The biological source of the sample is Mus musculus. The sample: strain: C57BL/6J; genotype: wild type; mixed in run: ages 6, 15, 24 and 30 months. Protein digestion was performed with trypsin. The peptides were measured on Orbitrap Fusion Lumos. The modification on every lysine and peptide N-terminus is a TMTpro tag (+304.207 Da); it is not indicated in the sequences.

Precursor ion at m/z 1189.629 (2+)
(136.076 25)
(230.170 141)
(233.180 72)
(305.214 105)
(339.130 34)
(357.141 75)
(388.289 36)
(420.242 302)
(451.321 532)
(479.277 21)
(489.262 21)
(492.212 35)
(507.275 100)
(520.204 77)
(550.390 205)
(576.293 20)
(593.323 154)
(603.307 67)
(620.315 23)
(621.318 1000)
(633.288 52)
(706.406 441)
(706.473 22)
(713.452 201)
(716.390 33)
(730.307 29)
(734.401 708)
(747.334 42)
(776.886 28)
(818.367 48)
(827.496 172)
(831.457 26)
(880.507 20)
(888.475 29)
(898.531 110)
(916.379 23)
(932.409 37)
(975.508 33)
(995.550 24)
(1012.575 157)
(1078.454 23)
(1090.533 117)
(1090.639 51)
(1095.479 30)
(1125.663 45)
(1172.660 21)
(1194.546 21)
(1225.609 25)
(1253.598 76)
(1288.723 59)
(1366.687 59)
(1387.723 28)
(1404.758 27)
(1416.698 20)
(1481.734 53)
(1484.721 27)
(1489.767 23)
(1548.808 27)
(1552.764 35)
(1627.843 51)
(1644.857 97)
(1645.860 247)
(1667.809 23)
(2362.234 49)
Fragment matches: 136.08 imm Y; 305.21 cleaved tag; 357.14 internal-PGSD; 420.24 b(1); 451.32 y(1); 479.28 a(2); 489.26 b(2)-H2O; 507.28 b(2); 520.20 internal-PGSDY; 550.39 y(2); 593.32 a(3); 603.31 b(3)-H2O; 621.32 b(3); 633.29 internal-PGSDYI; 706.41 a(4); 713.45 y(3); 716.39 b(4)-H2O; 734.40 b(4); 827.50 y(4); 831.46 b(5); 888.48 b(6); 898.53 y(5); 975.51 b(7); 995.55 y(6)-NH3; 1012.58 y(6); 1090.53 b(8); 1125.66 y(7); 1225.61 a(9); 1253.60 b(9); 1288.72 y(8); 1366.69 b(10); 1627.84 y(12)-NH3; 1644.86 y(12)
Best match: DSNIPGSDYINANYVK
Assignment confidence: 0.99
Elemental formula: C93[13C]14H166N22[15N]4O34
Theoretical neutral mass: 2377.2411 Da
Share of listed intensity explained: 80%
Bond coverage: 15 of 15
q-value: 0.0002
Source protein: Tyrosine-protein phosphatase non-receptor type 6 (Ptpn6, P29351)
Position in protein: 293-308
Measured neutral mass: 2377.243 Da
Stretches of unproven order: none